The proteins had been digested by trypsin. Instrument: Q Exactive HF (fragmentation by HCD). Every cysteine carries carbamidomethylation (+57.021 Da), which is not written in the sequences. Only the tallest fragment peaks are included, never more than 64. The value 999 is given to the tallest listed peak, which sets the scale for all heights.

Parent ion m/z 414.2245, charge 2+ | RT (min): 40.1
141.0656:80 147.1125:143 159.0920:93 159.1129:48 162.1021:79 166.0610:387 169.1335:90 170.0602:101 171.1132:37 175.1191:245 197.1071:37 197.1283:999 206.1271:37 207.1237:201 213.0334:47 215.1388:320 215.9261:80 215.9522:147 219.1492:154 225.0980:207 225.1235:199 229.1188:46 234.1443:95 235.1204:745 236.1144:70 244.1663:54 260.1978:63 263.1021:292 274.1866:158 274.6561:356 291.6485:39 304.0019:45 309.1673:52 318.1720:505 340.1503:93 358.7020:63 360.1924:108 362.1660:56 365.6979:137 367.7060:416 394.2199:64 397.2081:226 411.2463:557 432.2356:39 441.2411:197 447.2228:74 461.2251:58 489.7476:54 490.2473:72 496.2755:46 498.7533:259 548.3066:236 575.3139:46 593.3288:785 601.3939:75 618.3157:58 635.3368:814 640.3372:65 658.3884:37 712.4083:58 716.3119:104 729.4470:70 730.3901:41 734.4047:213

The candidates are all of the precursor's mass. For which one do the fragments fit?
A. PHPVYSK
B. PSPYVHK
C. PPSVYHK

Pick A, PHPVYSK. The matched b and y ions number 8 for A, 3 for B and 3 for C.

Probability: 0.99
Annotated peaks:
147.1125: y1
234.1443: y2
397.2081: y3
496.2755: y4
593.3288: y5
730.3901: y6
365.6979: y6(2+)
235.1204: b2
575.3139: y5-H2O
207.1237: a2
360.1924: int(PVY)
447.2228: int(PVYS)